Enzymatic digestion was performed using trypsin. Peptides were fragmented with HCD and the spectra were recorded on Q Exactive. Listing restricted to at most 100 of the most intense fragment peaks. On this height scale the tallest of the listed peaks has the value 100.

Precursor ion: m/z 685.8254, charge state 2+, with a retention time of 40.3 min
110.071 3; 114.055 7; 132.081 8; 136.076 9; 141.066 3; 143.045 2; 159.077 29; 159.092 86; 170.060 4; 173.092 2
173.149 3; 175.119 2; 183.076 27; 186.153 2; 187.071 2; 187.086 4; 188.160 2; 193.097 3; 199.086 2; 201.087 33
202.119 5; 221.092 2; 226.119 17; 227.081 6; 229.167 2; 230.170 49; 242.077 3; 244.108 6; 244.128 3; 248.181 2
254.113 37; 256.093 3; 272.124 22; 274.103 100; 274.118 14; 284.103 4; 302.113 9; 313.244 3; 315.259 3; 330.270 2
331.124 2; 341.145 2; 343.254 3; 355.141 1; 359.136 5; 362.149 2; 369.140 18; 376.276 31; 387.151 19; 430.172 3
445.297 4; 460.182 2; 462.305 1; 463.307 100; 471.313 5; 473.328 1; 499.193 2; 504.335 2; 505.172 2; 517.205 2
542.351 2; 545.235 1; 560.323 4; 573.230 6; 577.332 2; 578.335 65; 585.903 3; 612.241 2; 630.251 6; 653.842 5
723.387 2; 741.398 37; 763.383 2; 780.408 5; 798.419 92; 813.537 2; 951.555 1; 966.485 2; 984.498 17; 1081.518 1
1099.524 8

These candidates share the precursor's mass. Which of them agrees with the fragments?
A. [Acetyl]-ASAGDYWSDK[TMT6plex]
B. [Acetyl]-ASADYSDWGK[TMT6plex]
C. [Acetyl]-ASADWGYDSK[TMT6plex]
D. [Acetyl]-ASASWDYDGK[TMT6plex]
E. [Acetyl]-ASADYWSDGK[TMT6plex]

Select C ([Acetyl]-ASADWGYDSK[TMT6plex]).

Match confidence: 99%
Assignments:
  114.055 b1
  136.076 Imm-Y
  141.066 internal SA-H2O
  159.077 internal SA
  159.092 Imm-W
  173.092 a2
  183.076 b2-H2O
  187.071 internal AD
  193.097 internal GY-CO
  201.087 b2
  221.092 internal GY
  230.170 tag ion
  244.108 internal WG
  244.128 a3
  254.113 b3-H2O
  256.093 internal SAD-H2O
  272.124 b3
  274.103 internal SAD
  274.118 internal DW-CO
  302.113 internal DW
  359.136 internal DWG
  369.140 b4-H2O
  376.276 y1
  387.151 b4
  430.172 internal ADWG
  445.297 y2-H2O
  460.182 internal SADW
  463.307 y2
  545.235 a5
  560.323 y3-H2O
  573.230 b5
  578.335 y3
  612.241 b6-H2O
  630.251 b6
  723.387 y4-H2O
  741.398 y4
  780.408 y5-H2O
  798.419 y5
  966.485 y6-H2O
  984.498 y6
  1081.518 y7-H2O
  1099.524 y7